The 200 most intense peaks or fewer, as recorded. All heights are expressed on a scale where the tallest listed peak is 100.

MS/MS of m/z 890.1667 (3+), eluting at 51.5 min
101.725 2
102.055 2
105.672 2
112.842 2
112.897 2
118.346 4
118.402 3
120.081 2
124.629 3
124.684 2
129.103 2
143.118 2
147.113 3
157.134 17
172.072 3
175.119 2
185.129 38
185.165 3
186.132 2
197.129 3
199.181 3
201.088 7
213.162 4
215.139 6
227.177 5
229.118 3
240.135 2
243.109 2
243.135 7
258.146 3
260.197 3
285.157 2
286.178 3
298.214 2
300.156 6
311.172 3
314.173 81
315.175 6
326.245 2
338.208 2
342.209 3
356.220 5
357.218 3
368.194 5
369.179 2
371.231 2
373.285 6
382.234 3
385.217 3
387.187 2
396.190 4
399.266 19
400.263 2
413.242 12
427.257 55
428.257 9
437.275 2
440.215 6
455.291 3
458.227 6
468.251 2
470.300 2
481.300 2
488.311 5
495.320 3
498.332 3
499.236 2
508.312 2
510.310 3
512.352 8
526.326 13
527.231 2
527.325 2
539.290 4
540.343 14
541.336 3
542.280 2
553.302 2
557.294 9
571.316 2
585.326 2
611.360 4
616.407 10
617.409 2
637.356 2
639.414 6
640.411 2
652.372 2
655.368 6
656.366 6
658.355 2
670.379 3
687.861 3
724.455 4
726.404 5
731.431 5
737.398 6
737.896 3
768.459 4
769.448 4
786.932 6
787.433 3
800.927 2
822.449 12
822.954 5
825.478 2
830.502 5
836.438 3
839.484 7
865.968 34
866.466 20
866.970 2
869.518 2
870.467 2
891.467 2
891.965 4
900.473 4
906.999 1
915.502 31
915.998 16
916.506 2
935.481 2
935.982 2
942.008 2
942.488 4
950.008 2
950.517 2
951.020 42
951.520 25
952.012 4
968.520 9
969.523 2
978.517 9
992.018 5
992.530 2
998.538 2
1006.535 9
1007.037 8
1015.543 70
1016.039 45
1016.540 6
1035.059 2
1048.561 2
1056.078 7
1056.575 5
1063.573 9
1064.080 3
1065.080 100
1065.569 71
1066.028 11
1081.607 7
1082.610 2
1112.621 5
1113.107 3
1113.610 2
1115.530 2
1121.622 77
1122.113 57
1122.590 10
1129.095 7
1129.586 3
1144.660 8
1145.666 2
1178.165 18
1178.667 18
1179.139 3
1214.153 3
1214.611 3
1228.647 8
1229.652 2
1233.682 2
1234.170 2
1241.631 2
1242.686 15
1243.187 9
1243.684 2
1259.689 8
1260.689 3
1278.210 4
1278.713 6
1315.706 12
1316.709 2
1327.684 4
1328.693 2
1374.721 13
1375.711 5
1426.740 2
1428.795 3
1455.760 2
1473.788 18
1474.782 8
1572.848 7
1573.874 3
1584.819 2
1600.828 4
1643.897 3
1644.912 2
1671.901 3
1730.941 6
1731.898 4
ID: LAEIIVEAVSAVVDDEGKVDKDLIK - 99%
PTMs: none | Theoretical neutral mass: 2667.4582 Da | Cleavages seen: 23 of 24 | Measured neutral mass: 2667.478 Da | Stretches of unproven order: G17-K18
Identified fragments:
1065.080 → y20^2+
314.173 → b3
1121.622 → y21^2+
1015.543 → y19^2+
427.257 → b4
1016.039 → y19^2+ 13C
951.020 → y18^2+
185.129 → b2
865.968 → y16^2+
915.502 → y17^2+
951.520 → y18^2+ 13C
866.466 → y16^2+ 13C
1473.788 → y13
1178.165 → y22^2+
1178.667 → y22^2+ 13C
157.134 → a2
915.998 → y17^2+ 13C
1242.686 → y23^2+
540.343 → b5
1374.721 → y12
822.449 → y15^2+
413.242 → internal-IVEA
616.407 → y5
1006.535 → y19-H2O^2+
1243.187 → y23^2+ 13C
428.257 → b4 13C
1259.689 → y11
1007.037 → y19-H2O^2+ 13C
1144.660 → y10
1474.782 → y13 13C
243.135 → internal-EI
201.088 → internal-AE
1572.848 → y14
839.484 → b8
1056.078 → y20-H2O^2+
215.139 → internal-EI-CO
1730.941 → y16
786.932 → y14^2+
373.285 → y3
737.398 → y13^2+
458.227 → internal-VDKD
1016.540 → y19^2+ 13C2
300.156 → internal-VEA
1278.713 → y24^2+ 13C
315.175 → b3 13C
639.414 → b6
1112.621 → y21-H2O^2+
1056.575 → y20-H2O^2+ 13C
356.220 → internal-EII
822.954 → y15^2+ 13C
227.177 → internal-II
830.502 → y7
731.431 → y6
488.311 → y4
213.162 → internal-IV
1278.210 → y24^2+
768.459 → b7
1113.107 → y21-NH3^2+
286.178 → a3
199.181 → internal-II-CO
1643.897 → y15
258.146 → internal-AVS
260.197 → y2
455.291 → internal-EIIV
229.118 → internal-VE
1260.689 → y11 13C
147.113 → y1
787.433 → y14^2+ 13C
687.861 → y12^2+
185.165 → internal-IV-CO
357.218 → y6-H2O^2+
737.896 → y13^2+ 13C
102.055 → imm(E)
326.245 → internal-IIV
1145.666 → y10 13C
1113.610 → y21-NH3^2+ 13C
1233.682 → y23-H2O^2+
186.132 → b2 13C
1644.912 → y15 13C
1243.684 → y23^2+ 13C2
129.103 → y1-H2O
338.208 → internal-EII-H2O
617.409 → y5 13C
866.970 → y16^2+ 13C2
942.008 → y18-H2O^2+
1455.760 → y13-H2O
916.506 → y17^2+ 13C2
508.312 → y9^2+
387.187 → internal-EAVS
470.300 → y4-H2O
240.135 → internal-AVS-H2O
906.999 → y17-NH3^2+
Probable second peptide in the scan: NGAGLMGLGVQAGDISFIEDLTHVVR, 3+, precursor 890.46. Ions: b2 172.072, y1 175.119, b3 243.109, y6 724.455, y8 968.520, y9 1081.607, y11 1315.706, y12 1428.795

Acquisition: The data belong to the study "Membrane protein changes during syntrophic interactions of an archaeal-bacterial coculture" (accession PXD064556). Species in the dataset: Nitratidesulfovibrio vulgaris str. Hildenborough and Methanococcus maripaludis S2. Protein digestion was performed with trypsin. Fragmentation was carried out by HCD, with Orbitrap Exploris 480 as the instrument.